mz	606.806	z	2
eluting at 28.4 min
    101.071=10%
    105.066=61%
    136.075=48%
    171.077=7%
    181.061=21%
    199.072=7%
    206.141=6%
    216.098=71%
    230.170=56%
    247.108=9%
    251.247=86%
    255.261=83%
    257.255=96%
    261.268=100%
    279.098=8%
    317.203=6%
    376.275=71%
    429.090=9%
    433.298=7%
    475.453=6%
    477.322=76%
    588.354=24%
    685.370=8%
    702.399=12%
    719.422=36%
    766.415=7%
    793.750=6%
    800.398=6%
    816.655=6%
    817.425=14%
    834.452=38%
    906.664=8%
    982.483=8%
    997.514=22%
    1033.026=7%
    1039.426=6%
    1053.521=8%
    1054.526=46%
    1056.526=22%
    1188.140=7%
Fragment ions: 101.071 is imm Q, 136.075 is imm Y, 199.072 is b2-NH3+, 216.098 is b2+, 230.170 is intact tag, 376.275 is y1+, 477.322 is y2+, 588.354 is y3-NH3+, 702.399 is y4-NH3+, 719.422 is y4+, 817.425 is y5-NH3+, 834.452 is y5+, 997.514 is y6+
Ranking:
1. SQYDNQTK[+229.1629] (0.99)
Molecular formula: C48[13C]4H82N13[15N]O19; Matched intensity: 43%; Backbone bonds with an ion: 5 of 7; Protein: Ribosome-binding protein 1 (MGAL_10B058790, A0A8B6CZE9); Protein's organism: Mytilus galloprovincialis; Order taken from the database: S1-Q2, N5-Q6

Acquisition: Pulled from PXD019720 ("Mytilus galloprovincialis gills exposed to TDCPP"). Sampled organism(s): Mytilus galloprovincialis. Conditions of this sample: run type: fraction series; material: gills; mixed conditions: control, solvent control (acetone) and TDCPP 10 µg/L at 7 and 28 days; extract: high pH reversed-phase peptide fraction; fraction: fraction 1. Enzymatic digestion was performed using trypsin. Acquired on LTQ Orbitrap Elite.